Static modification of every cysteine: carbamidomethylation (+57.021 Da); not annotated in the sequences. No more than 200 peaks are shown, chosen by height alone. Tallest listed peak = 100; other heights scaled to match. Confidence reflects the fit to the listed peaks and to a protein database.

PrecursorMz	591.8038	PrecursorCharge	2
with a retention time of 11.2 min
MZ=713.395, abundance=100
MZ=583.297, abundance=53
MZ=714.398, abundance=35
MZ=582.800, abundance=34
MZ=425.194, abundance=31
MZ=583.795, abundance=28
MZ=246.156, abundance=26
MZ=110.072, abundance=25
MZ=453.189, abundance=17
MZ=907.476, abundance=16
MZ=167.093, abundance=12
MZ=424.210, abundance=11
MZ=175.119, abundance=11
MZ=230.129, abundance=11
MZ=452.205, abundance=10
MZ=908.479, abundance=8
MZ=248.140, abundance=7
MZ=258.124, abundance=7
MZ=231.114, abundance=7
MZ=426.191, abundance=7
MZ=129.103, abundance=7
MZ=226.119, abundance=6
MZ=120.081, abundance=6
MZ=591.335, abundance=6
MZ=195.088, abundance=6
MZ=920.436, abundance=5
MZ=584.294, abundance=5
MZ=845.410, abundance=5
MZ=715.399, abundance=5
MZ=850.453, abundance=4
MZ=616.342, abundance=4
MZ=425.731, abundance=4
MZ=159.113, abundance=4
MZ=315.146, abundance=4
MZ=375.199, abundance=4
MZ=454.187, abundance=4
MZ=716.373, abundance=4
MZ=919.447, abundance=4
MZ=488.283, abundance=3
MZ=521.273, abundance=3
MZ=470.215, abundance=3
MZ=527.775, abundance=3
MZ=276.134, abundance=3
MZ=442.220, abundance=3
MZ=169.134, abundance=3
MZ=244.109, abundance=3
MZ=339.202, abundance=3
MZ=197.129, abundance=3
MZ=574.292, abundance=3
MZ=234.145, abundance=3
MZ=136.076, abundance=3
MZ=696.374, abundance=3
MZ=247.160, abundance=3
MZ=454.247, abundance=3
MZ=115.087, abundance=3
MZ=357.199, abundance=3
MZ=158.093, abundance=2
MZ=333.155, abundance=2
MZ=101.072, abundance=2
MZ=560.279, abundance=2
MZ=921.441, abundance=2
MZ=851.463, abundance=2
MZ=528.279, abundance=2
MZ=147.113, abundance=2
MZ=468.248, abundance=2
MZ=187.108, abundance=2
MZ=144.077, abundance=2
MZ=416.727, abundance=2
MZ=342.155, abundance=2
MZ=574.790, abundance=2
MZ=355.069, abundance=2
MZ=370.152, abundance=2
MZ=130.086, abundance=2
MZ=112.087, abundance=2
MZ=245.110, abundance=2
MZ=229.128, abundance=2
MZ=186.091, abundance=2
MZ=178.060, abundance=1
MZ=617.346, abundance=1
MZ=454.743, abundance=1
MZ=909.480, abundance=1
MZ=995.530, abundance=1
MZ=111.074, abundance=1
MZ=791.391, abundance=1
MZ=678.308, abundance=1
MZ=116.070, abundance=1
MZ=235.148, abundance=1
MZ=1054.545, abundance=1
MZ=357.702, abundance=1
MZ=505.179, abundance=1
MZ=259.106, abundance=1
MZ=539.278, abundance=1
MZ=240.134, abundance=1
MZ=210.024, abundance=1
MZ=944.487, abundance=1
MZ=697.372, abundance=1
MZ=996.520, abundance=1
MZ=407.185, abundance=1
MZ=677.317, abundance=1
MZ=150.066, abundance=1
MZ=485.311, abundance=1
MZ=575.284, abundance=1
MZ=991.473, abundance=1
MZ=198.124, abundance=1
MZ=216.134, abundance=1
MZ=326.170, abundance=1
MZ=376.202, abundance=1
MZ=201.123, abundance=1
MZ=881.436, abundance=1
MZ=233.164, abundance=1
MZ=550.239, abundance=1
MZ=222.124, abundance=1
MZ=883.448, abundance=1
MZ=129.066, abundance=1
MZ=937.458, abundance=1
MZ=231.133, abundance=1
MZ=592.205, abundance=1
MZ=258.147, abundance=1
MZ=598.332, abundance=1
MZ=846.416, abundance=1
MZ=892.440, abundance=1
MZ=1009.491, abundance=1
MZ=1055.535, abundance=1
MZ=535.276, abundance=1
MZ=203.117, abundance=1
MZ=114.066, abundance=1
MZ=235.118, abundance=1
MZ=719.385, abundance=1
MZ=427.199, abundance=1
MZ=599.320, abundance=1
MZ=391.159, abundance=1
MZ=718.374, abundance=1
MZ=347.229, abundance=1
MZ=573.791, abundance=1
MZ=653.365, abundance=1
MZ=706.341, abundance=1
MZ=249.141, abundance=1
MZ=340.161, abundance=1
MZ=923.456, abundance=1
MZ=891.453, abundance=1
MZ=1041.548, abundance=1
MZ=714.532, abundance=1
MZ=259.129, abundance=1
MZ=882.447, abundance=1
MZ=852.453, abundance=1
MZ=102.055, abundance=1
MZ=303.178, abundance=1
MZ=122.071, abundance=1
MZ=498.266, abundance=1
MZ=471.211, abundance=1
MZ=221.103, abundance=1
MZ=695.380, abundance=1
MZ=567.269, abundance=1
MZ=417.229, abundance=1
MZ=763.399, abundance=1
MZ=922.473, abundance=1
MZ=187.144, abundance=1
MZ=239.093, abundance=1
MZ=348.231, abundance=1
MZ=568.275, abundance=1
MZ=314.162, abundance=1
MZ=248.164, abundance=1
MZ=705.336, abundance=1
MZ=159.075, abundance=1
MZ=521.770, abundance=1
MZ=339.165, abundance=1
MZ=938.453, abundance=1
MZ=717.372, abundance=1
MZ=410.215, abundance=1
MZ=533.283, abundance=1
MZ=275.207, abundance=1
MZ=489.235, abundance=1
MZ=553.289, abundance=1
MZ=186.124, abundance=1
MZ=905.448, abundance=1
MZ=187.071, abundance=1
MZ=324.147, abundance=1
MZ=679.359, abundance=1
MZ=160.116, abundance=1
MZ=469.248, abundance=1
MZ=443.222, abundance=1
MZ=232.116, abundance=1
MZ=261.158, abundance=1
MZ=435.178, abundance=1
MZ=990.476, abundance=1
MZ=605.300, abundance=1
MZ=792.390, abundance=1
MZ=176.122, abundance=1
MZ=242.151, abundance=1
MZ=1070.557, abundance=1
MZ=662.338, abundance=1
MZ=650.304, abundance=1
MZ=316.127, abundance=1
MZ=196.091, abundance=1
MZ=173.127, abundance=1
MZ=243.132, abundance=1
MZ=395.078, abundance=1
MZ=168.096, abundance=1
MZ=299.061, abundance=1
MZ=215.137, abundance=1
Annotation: y1 +R = 175.12; y2 +A = 246.16; y3 +E = 375.20; y4 +I = 488.28; y5 +Q = 616.34; y6 +P = 713.40; y6++ = 357.20; y7 +H = 850.45; y7++ = 425.73; y8 +G = 907.48; y9 +F = 1054.55; y9++ = 527.78; b2 +QF = 276.13; b3 +G = 333.16; b4 +H = 470.22; b5 +P = 567.27; b8 +QIE = 937.46; y1-NH3 = 158.09; y2-NH3 = 229.13; y5-H2O = 598.33; y5-NH3 = 599.32; y6-H2O = 695.38; y6-NH3 = 696.37; y7-H2O++ = 416.73; b2-H2O = 258.12; b2-NH3 = 259.11; b3-H2O = 315.15; b3-NH3 = 316.13; b4-H2O = 452.21; b4-NH3 = 453.19; b5-NH3 = 550.24; b6-H2O = 677.32; b6-H2O++ = 339.17; b7-NH3 = 791.39; b8-H2O = 919.45; b8-NH3 = 920.44; b9-H2O = 990.48; b9-NH3 = 991.47; a1 = 101.07; a2 = 248.14; a4 = 442.22; precursor-H2O++ = 582.80; precursor-NH3++ = 583.30; int. GH-CO = 167.09; int. GH = 195.09; int. PQ-CO = 198.12; int. IE-CO = 215.14; int. PQ = 226.12; int. HP = 235.12; int. QI = 242.15; int. IE = 243.13; int. PQI = 339.20; int. FGH = 342.16; int. PQIE = 468.25; immonium E = 102.06; immonium H = 110.07; immonium R-NH3 = 112.09; immonium F = 120.08; immonium H 13C = 111.07; int. GH-CO 13C = 168.10; y1 13C = 176.12; int. GH 13C = 196.09; y2 13C = 247.16; y2 13C2 = 248.16; a2 13C = 249.14; b2-H2O 13C = 259.13; y6++ 13C = 357.70; y3 13C = 376.20; y7-H2O++ 13C = 417.23; a4 13C = 443.22; int. PQIE 13C = 469.25; y9++ 13C = 528.28; precursor-NH3++ 13C = 583.80; precursor-NH3++ 13C2 = 584.29; y5 13C = 617.35; y6-NH3 13C = 697.37; y6 13C = 714.40; y6 13C2 = 715.40; b7-NH3 13C = 792.39; y7 13C = 851.46; y8 13C = 908.48; y8 13C2 = 909.48; b8-NH3 13C = 921.44; b8 13C = 938.45
Putative peptide: QFGHPQIEAR - 99%
Modifications: none
Calculated mass: 1181.5942 Da
Error: -0.9 ppm
Share of listed intensity explained: 73%
Bond coverage: 9 of 9
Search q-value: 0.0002
Stretches of unproven order: none

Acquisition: Digestion protease: trypsin. Tandem mass spectra were obtained on Q Exactive Plus.